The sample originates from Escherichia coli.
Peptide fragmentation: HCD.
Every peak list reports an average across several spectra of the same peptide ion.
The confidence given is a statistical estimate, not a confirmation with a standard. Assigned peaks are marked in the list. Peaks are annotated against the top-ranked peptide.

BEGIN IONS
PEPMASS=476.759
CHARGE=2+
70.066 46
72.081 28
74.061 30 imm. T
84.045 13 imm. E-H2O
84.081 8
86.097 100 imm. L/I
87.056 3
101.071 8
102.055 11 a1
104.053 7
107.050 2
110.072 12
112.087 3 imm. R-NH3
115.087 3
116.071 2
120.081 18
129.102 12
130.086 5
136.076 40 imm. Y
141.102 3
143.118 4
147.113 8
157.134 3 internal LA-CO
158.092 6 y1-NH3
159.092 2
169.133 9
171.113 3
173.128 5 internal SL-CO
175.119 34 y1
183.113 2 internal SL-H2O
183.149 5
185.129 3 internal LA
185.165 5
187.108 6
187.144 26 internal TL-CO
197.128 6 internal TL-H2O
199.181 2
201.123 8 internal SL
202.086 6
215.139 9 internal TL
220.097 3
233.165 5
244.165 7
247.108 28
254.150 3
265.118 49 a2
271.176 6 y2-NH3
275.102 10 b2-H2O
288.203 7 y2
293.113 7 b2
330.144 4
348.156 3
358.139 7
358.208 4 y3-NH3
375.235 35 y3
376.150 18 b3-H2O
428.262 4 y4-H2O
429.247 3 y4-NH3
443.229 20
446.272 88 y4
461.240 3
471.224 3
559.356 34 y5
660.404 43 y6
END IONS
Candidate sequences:
#1 EYTLASLR (very high, 99%)
Modified residues: none
Calculated monoisotopic mass: 951.5025 Da
Explained intensity: 67%
Protein match: ATP-dependent lipid A-core flippase (msbA, P60752)
Protein's organism: Escherichia coli